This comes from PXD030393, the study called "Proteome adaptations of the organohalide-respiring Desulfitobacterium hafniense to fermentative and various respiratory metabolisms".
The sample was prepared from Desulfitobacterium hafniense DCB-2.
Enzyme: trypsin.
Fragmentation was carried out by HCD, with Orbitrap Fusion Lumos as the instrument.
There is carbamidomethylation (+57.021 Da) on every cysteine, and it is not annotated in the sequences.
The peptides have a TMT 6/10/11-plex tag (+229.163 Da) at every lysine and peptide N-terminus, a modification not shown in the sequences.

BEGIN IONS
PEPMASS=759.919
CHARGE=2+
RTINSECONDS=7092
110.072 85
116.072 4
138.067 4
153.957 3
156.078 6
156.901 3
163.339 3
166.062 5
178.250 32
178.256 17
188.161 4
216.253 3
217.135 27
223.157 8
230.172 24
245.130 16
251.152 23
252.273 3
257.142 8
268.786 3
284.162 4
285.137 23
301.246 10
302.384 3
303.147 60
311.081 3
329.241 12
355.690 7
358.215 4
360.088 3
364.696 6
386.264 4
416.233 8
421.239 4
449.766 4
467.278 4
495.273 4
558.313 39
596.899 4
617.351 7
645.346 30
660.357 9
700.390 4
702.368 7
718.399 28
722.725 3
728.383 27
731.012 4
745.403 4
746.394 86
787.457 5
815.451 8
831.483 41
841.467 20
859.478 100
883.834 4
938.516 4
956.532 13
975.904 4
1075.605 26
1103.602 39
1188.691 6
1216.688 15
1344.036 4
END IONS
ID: VGGDSTLPFLHF
Probability correct: 0.99
Modified residues: only the fixed ones; Molecular formula: C69[13C]4H108N15[15N]O19; Calculated monoisotopic mass: 1517.8081 Da; Bond coverage: 9 of 11; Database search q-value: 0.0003; From protein: CO dehydrogenase/acetyl-CoA synthase delta subunit, TIM barrel (Dhaf_2793, B8FX98); Protein's organism: Desulfitobacterium hafniense
Fragment matches:
| m/z | ion |
|---|---|
| 303.147 | y2 +HF |
| 416.233 | y3 +L |
| 660.357 | y5 +PF |
| 329.241 | b1 +V |
| 386.264 | b2 +G |
| 558.313 | b4 +GD |
| 645.346 | b5 +S |
| 746.394 | b6 +T |
| 859.478 | b7 +L |
| 956.532 | b8 +P |
| 1103.602 | b9 +F |
| 1216.688 | b10 +L |
| 285.137 | y2-18 |
| 728.383 | b6-18 |
| 841.467 | b7-18 |
| 938.516 | b8-18 |
| 301.246 | a1 |
| 617.351 | a5 |
| 718.399 | a6 |
| 831.483 | a7 |
| 1075.605 | a9 |
| 1188.691 | a10 |
| 217.135 | internal PF-28 |
| 223.157 | internal LH-28 |
| 245.130 | internal PF |
| 251.152 | internal LH |
| 358.215 | internal LPF |
| 495.273 | internal PFLH |
| 110.072 | imm. H |
| 230.172 | tag ion |